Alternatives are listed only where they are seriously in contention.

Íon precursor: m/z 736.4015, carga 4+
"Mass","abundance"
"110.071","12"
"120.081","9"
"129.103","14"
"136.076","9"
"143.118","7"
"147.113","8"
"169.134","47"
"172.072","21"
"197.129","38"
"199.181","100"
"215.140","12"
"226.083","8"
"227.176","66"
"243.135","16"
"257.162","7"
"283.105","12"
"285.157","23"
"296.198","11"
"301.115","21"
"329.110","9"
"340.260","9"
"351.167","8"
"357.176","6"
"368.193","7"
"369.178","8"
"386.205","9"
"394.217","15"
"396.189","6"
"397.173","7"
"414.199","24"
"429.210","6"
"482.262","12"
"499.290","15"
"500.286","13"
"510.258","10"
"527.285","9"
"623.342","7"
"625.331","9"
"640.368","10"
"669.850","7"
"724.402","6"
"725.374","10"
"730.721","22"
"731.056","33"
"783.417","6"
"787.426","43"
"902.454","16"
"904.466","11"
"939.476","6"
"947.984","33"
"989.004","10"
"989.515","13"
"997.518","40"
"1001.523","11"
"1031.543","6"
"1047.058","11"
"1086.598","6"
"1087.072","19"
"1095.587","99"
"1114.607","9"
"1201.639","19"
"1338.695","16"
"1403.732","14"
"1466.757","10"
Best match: IILENGIPVVSNQVQHSLVDMRPQQK (confidence 0.65); or IILENGIPVVSNQVQHSIVDMRPQQK (confidence 0.35)
Precursor neutral mass: 2941.577 Da
Peak annotations for the first candidate:
  147.113 y1
  500.286 y4
  787.426 y6
  394.217 y6++
  902.454 y7
  1001.523 y8
  1114.607 y9
  1201.639 y10
  1338.695 y11
  669.850 y11++
  1466.757 y12
  783.417 y13++
  904.466 y15++
  947.984 y16++
  997.518 y17++
  1047.058 y18++
  1095.587 y19++
  730.721 y19+++
  227.176 b2
  340.260 b3
  640.368 b6
  129.103 y1-H2O
  257.162 y2-H2O
  386.205 y3-NH3
  725.374 y12-NH3++
  939.476 y16-NH3++
  989.004 y17-NH3++
  1087.072 y19-NH3++
  623.342 b6-NH3
  199.181 a2
  169.134 internal-PV-CO
  172.072 internal-NG
  197.129 internal-PV
  215.140 internal-LE-CO
  243.135 internal-LE
  283.105 internal-ENG-H2O
  285.157 internal-NGI
  296.198 internal-PVV
  301.115 internal-ENG
  357.176 internal-LEN
  414.199 internal-LENG
  429.210 internal-VSNQ
  625.331 internal-PVVSNQ
  110.071 immonium H
  731.056 y19+++ iso1

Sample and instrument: The digesting enzyme was trypsin. MS2 fragmentation method: HCD.